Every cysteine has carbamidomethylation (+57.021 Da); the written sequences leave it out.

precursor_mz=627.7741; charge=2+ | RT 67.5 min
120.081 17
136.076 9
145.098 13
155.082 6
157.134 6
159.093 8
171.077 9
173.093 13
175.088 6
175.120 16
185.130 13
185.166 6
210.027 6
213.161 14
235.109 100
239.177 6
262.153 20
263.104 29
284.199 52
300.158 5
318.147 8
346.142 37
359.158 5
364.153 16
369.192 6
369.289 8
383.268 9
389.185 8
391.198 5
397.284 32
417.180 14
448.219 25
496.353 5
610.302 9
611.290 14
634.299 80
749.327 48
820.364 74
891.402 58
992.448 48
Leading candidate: N[Deamidated]FTAADWGQ[Deamidated]SR
Confidence: firm, 98%
PTMs: deamidation on N1 and deamidation on Q9 | Chemical formula: C54H75N15O20 | Calculated mass: 1253.5313 Da | Intensity explained: 73% | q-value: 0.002 | From protein: Collagen alpha-1(VI) chain (COL6A1, P12109) | Residues: 212-222 | Species: Homo sapiens | Observed mass: 1253.534 Da | Residues the ladder does not order: N1-F2
Peak assignments:
mz,ion
120.08,Imm-F
145.10,internal TA-CO
155.08,internal TA-H2O
159.09,Imm-W
173.09,internal TA
175.12,y1
235.11,a2
262.15,y2
263.10,b2
346.14,b3-H2O
359.16,internal TAAD
364.15,b3
391.20,y3
417.18,b4-H2O
448.22,y4
634.30,y5
749.33,y6
820.36,y7
891.40,y8
992.45,y9

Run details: Sample origin: Homo sapiens. Sample conditions: material: decellularized lung tissue. The peptides result from digestion with trypsin. Which instrument and fragmentation? Orbitrap Fusion Lumos and HCD.